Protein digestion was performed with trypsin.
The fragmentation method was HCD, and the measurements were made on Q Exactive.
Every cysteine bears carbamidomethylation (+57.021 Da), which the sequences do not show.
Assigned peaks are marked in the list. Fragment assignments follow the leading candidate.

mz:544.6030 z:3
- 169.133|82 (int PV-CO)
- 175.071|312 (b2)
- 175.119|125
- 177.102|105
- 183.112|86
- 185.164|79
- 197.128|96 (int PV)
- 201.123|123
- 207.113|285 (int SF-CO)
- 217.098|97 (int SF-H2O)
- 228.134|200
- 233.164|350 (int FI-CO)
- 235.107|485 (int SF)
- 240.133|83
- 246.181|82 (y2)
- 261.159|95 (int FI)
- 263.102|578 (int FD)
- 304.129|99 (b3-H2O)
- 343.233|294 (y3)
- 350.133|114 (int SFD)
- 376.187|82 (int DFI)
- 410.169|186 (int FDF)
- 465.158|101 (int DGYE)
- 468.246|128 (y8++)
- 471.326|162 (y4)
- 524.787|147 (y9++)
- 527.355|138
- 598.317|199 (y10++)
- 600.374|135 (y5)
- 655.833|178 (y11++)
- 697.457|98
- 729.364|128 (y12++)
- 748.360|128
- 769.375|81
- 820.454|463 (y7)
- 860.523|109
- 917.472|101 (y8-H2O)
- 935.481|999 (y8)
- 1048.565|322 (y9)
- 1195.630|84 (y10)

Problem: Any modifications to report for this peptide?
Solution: No, none to report.

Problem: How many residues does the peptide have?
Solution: Number of residues: 14.

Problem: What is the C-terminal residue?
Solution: K, lysine.

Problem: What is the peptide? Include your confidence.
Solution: SSFDFIDGYEKPVK [near certain]

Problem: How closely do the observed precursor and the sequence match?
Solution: m/z (calc) = 544.6032; error = -0.4 ppm.